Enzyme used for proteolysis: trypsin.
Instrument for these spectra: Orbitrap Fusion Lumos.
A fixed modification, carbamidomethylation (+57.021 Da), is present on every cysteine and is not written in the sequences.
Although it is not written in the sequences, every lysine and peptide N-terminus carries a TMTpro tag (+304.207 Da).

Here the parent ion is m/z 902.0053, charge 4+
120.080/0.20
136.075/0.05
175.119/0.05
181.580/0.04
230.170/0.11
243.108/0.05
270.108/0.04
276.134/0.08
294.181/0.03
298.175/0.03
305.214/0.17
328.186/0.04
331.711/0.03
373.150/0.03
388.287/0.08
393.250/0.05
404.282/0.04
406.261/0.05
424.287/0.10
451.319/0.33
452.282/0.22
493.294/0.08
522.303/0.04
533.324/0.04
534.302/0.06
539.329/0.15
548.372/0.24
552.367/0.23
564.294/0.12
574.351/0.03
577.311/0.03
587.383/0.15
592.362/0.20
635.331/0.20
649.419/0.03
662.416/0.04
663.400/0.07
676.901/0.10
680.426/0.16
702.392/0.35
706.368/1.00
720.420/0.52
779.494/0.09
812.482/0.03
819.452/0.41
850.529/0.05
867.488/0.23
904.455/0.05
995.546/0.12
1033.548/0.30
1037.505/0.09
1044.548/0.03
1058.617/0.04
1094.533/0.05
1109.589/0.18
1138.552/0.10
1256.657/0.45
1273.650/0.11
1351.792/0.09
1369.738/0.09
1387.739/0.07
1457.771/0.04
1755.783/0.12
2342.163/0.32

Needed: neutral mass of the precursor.
The m/z less the proton mass (1.00728), all multiplied by 4, is 3603.992 Da.

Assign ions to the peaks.
120.080 = imm. F, 270.108 = int(PGD), 298.175 = int(PTV), 305.214 = whole tag, 331.711 = y3-H2O++, 406.261 = b1, 451.319 = y1, 493.294 = b2, 534.302 = int(PTVVH), 552.367 = y2, 574.351 = b3-H2O, 592.362 = b3, 662.416 = y3-H2O, 663.400 = y3-NH3, 680.426 = y3, 720.420 = b4, 779.494 = y4, 850.529 = y5, 867.488 = b5, 995.546 = b6, 1109.589 = b7, 1256.657 = b8, 1369.738 = b9

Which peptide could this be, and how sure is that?
TSVQFQNFLPTVVHPGDLQTQLAVQTK, probability 99%
Apparently also in the isolation window: SGDAAIVDMVPGKPMCVESFSDYPPLGR (4+, m/z 901.71): 175.119 = y1, 539.329 = y5, 564.294 = b3, 635.331 = b4, 702.392 = y6, 706.368 = b5, 819.452 = b6, 904.455 = y8, 1033.548 = b8, 1138.552 = y10